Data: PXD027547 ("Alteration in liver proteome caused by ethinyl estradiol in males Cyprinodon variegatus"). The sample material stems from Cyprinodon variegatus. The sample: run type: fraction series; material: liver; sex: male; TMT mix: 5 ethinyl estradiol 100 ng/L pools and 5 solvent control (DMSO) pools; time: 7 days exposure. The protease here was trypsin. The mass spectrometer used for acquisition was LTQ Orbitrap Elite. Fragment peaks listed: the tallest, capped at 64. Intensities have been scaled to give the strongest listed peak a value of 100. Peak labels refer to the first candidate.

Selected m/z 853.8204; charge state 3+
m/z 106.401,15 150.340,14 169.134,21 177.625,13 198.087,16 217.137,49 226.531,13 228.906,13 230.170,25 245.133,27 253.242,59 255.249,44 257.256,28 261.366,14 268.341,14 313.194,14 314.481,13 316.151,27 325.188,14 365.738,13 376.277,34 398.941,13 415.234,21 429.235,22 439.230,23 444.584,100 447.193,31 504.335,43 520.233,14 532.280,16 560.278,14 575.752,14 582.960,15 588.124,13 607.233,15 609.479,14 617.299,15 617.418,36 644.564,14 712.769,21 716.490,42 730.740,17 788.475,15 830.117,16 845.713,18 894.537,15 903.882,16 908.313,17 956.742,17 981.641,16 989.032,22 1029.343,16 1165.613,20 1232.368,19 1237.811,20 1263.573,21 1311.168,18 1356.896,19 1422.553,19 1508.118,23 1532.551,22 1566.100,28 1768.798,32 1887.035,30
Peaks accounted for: 376.277 (y1 +K(+229.16)), 504.335 (y2 +Q), 617.418 (y3 +L), 716.490 (y4 +V), 245.133 (b2 +MI), 447.193 (b4 +SD), 560.278 (b5 +L), 217.137 (a2), 532.280 (a5), 230.170 (cleaved tag)
Candidate peptides: {"MISDLIASGIQPVQNLYVLQK(+229.16)": "good, 90%"}
Modified residues: a TMT 6/10/11-plex tag on K21; Elemental formula: C113[13C]4H196N27[15N]O33S; Monoisotopic mass: 2558.4345 Da; Precursor mass error: +1.9 ppm; Bonds covered: 7 of 20; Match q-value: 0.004; From protein: Maleylacetoacetate isomerase (A0A3Q2EJS9)